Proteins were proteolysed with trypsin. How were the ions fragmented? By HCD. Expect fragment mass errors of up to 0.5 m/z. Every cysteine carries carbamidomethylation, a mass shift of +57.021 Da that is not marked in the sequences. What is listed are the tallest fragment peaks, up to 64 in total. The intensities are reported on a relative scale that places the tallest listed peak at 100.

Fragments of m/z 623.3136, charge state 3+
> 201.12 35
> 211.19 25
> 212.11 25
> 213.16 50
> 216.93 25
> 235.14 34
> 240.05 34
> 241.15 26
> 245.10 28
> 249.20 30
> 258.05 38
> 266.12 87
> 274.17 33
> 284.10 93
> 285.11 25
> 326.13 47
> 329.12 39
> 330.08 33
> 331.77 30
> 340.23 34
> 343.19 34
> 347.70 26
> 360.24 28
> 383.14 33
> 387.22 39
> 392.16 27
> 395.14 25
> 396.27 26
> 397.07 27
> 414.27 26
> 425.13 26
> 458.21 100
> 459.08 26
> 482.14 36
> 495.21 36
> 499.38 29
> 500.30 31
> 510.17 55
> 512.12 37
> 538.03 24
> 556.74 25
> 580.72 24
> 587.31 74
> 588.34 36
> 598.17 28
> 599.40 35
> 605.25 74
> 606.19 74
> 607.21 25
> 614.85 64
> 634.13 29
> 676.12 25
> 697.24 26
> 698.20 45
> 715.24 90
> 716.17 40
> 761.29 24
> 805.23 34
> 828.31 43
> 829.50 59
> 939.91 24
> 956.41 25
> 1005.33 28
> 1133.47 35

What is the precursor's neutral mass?
A neutral mass of 1866.919 Da follows from (m/z − 1.00728) × 3.

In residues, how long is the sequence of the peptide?
Number of residues: 16.

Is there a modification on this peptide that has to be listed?
Negative.

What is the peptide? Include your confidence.
CSYATSIEQLQEALVR (99%)

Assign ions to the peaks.
y2 at 274.17, a3 at 383.14, y3 at 387.22, b7^2 at 392.16, y4 at 458.21, y4 13C at 459.08, b4 at 482.14, y5 at 587.31, y5 13C at 588.34, y6 at 715.24, y6 13C at 716.17, y7 at 828.31, y8 at 956.41